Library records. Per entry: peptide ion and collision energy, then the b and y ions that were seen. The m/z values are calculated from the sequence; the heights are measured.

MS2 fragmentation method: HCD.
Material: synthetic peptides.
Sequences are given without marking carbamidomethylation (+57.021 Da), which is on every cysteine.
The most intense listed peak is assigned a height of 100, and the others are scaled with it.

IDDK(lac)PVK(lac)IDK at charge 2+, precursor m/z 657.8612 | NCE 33
mz:147.113 ab:6 [y(1)]
mz:229.118 ab:13 [b(2)]
mz:262.140 ab:10 [y(2)]
mz:344.145 ab:7 [b(3)]
mz:375.224 ab:8 [y(3)]
mz:386.234 ab:4 [y(6)^2]
mz:486.292 ab:5 [y(7)^2]
mz:544.261 ab:3 [b(4)]
mz:575.340 ab:18 [y(4)]
mz:641.314 ab:1 [b(5)]
mz:674.408 ab:6 [y(5)]
mz:740.383 ab:1 [b(6)]
mz:771.461 ab:100 [y(6)]
mz:940.499 ab:2 [b(7)]
mz:971.577 ab:11 [y(7)]
mz:1086.604 ab:13 [y(8)]
mz:1201.631 ab:21 [y(9)]

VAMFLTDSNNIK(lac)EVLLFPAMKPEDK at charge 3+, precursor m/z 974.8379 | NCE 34
mz:147.113 ab:17 [y(1)]
mz:171.113 ab:49 [b(2)]
mz:262.140 ab:12 [y(2)]
mz:302.153 ab:31 [b(3)]
mz:449.222 ab:10 [b(4)]
mz:458.234 ab:11 [y(8)^2]
mz:488.235 ab:74 [y(4)]
mz:616.330 ab:19 [y(5)]
mz:747.371 ab:10 [y(6)]
mz:818.408 ab:10 [y(7)]
mz:915.460 ab:100 [y(8)]
mz:1062.529 ab:52 [y(9)]
mz:1175.613 ab:32 [y(10)]
mz:1181.104 ab:7 [y(20)^2]
mz:1206.582 ab:7 [b(11)]
mz:1288.697 ab:19 [y(11)]
mz:1387.765 ab:10 [y(12)]
mz:1516.808 ab:13 [y(13)]
mz:1716.924 ab:9 [y(14)]

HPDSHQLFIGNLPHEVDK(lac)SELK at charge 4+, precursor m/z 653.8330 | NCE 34
mz:147.113 ab:28 [y(1)]
mz:235.119 ab:26 [b(2)]
mz:260.197 ab:20 [y(2)]
mz:287.622 ab:8 [b(5)^2]
mz:350.146 ab:5 [b(3)]
mz:351.651 ab:100 [b(6)^2]
mz:389.239 ab:3 [y(3)]
mz:408.193 ab:35 [b(7)^2]
mz:437.178 ab:12 [b(4)]
mz:476.271 ab:5 [y(4)]
mz:481.728 ab:15 [b(8)^2]
mz:538.270 ab:4 [b(9)^2]
mz:566.780 ab:5 [b(10)^2]
mz:574.237 ab:30 [b(5)]
mz:578.796 ab:11 [y(9)^2]
mz:623.802 ab:11 [b(11)^2]
mz:627.322 ab:33 [y(10)^2]
mz:676.388 ab:18 [y(5)]
mz:680.344 ab:5 [b(12)^2]
mz:683.864 ab:5 [y(11)^2]
mz:702.295 ab:10 [b(6)]
mz:740.886 ab:3 [y(12)^2]
mz:755.062 ab:2 [y(19)^3]
mz:769.396 ab:19 [y(13)^2]
mz:791.415 ab:11 [y(6)]
mz:793.404 ab:1 [y(20)^3]
mz:815.379 ab:6 [b(7)]
mz:825.755 ab:10 [y(21)^3]
mz:825.938 ab:19 [y(14)^2]
mz:890.483 ab:8 [y(7)]
mz:956.015 ab:6 [y(16)^2]
mz:962.448 ab:3 [b(8)]
mz:968.969 ab:2 [b(17)^2]
mz:1019.526 ab:25 [y(8)]
mz:1132.553 ab:2 [b(10)]
mz:1156.584 ab:14 [y(9)]
mz:1253.637 ab:59 [y(10)]
mz:1359.680 ab:2 [b(12)]
mz:1366.721 ab:3 [y(11)]
mz:1537.786 ab:5 [y(13)]
mz:1650.870 ab:2 [y(14)]

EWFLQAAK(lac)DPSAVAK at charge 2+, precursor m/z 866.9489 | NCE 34
mz:147.113 ab:7 [y(1)]
mz:218.150 ab:14 [y(2)]
mz:316.129 ab:53 [b(2)]
mz:317.218 ab:9 [y(3)]
mz:388.255 ab:6 [y(4)]
mz:444.245 ab:2 [y(8)^2]
mz:463.198 ab:25 [b(3)]
mz:475.287 ab:3 [y(5)]
mz:479.764 ab:1 [y(9)^2]
mz:572.340 ab:100 [y(6)]
mz:576.282 ab:3 [b(4)]
mz:687.367 ab:21 [y(7)]
mz:704.340 ab:2 [b(5)]
mz:758.378 ab:2 [b(13)^2]
mz:775.377 ab:5 [b(6)]
mz:846.414 ab:2 [b(7)]
mz:887.483 ab:19 [y(8)]
mz:958.520 ab:33 [y(9)]
mz:1029.557 ab:46 [y(10)]
mz:1046.531 ab:1 [b(8)]
mz:1157.616 ab:17 [y(11)]
mz:1161.557 ab:1 [b(9)]
mz:1270.700 ab:15 [y(12)]
mz:1417.769 ab:7 [y(13)]

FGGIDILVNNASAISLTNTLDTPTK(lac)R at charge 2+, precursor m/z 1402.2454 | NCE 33
mz:175.119 ab:24 [y(1)]
mz:262.119 ab:15 [b(3)]
mz:375.203 ab:9 [b(4)]
mz:490.230 ab:35 [b(5)]
mz:573.336 ab:47 [y(4)]
mz:603.314 ab:20 [b(6)]
mz:674.383 ab:100 [y(5)]
mz:716.398 ab:11 [b(7)]
mz:789.410 ab:27 [y(6)]
mz:815.466 ab:8 [b(8)]
mz:902.494 ab:9 [y(7)]
mz:1003.542 ab:9 [y(8)]
mz:1117.585 ab:14 [y(9)]
mz:1218.632 ab:33 [y(10)]
mz:1331.717 ab:16 [y(11)]
mz:1418.749 ab:78 [y(12)]
mz:1531.833 ab:23 [y(13)]
mz:1602.870 ab:12 [y(14)]
mz:1689.902 ab:33 [y(15)]
mz:1760.939 ab:10 [y(16)]
mz:1874.982 ab:12 [y(17)]
mz:1989.025 ab:10 [y(18)]

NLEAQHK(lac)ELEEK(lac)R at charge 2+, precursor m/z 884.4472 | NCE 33
mz:175.119 ab:100 [y(1)]
mz:228.134 ab:48 [b(2)]
mz:357.177 ab:15 [b(3)]
mz:375.235 ab:22 [y(2)]
mz:428.214 ab:12 [b(4)]
mz:606.815 ab:33 [y(8)^2]
mz:633.320 ab:18 [y(4)]
mz:693.331 ab:9 [b(6)]
mz:706.362 ab:18 [y(10)^2]
mz:746.404 ab:16 [y(5)]
mz:770.884 ab:18 [y(11)^2]
mz:875.447 ab:32 [y(6)]
mz:1075.563 ab:60 [y(7)]
mz:1212.622 ab:72 [y(8)]
mz:1340.680 ab:21 [y(9)]
mz:1411.718 ab:40 [y(10)]
mz:1540.760 ab:22 [y(11)]

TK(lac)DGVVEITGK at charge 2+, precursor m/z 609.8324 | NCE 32
mz:147.113 ab:36 [y(1)]
mz:204.134 ab:22 [y(2)]
mz:302.171 ab:62 [b(2)]
mz:305.182 ab:69 [y(3)]
mz:417.198 ab:6 [b(3)]
mz:418.266 ab:18 [y(4)]
mz:547.309 ab:33 [y(5)]
mz:559.309 ab:9 [y(10)^2]
mz:646.377 ab:16 [y(6)]
mz:802.467 ab:46 [y(8)]
mz:917.494 ab:100 [y(9)]

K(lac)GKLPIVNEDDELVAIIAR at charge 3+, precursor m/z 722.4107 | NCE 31
mz:175.119 ab:100 [y(1)]
mz:246.156 ab:7 [y(2)]
mz:258.145 ab:16 [b(2)]
mz:359.240 ab:19 [y(3)]
mz:386.240 ab:12 [b(3)]
mz:404.768 ab:10 [b(7)^2]
mz:472.324 ab:29 [y(4)]
mz:499.324 ab:28 [b(4)]
mz:543.361 ab:57 [y(5)]
mz:596.377 ab:5 [b(5)]
mz:641.338 ab:8 [b(11)^2]
mz:642.430 ab:71 [y(6)]
mz:705.859 ab:2 [b(12)^2]
mz:709.461 ab:17 [b(6)]
mz:755.514 ab:31 [y(7)]
mz:808.529 ab:40 [b(7)]
mz:884.556 ab:29 [y(8)]
mz:890.496 ab:2 [y(16)^2]
mz:922.572 ab:2 [b(8)]
mz:999.583 ab:17 [y(9)]
mz:1114.610 ab:37 [y(10)]
mz:1243.653 ab:20 [y(11)]
mz:1357.696 ab:9 [y(12)]
mz:1410.711 ab:7 [b(12)]

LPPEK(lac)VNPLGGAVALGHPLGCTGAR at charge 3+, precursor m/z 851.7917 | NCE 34
mz:175.119 ab:84 [y(1)]
mz:211.144 ab:100 [b(2)]
mz:404.225 ab:11 [y(4)]
mz:425.737 ab:10 [b(7)^2]
mz:437.239 ab:11 [b(4)]
mz:474.263 ab:25 [b(8)^2]
mz:513.251 ab:43 [y(10)^2]
mz:559.316 ab:17 [b(10)^2]
mz:587.827 ab:22 [b(11)^2]
mz:621.277 ab:17 [y(6)]
mz:623.346 ab:59 [b(12)^2]
mz:637.356 ab:39 [b(5)]
mz:718.875 ab:8 [y(15)^2]
mz:736.424 ab:36 [b(6)]
mz:747.386 ab:18 [y(16)^2]
mz:850.467 ab:42 [b(7)]
mz:947.520 ab:20 [b(8)]
mz:1025.495 ab:62 [y(10)]
mz:1209.616 ab:14 [y(12)]
mz:1245.684 ab:18 [b(12)]
mz:1415.789 ab:19 [b(14)]
mz:1436.743 ab:14 [y(15)]
mz:1493.764 ab:25 [y(16)]